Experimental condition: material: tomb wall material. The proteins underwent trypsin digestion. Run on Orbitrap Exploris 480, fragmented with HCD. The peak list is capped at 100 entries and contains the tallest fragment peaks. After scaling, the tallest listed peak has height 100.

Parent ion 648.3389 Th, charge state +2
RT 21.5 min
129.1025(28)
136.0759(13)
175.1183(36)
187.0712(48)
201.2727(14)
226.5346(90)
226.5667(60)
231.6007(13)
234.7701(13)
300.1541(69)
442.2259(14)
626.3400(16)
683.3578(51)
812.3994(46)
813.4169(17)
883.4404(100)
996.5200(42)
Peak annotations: 175.1183 = y1, 187.0712 = b2, 300.1541 = b3, 442.2259 = y9^2, 626.3400 = y6, 683.3578 = y7, 812.3994 = y8, 883.4404 = y9, 996.5200 = y10
Proposed peptide: DALIAEGHATAAR (confident)
Molecular formula: C54H90N18O19
Theoretical neutral mass: 1294.6630 Da
Mass error: +0.2 ppm
Share of listed intensity explained: 63%
Bonds covered: 7 of 12
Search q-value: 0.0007
Measured neutral mass: 1294.663 Da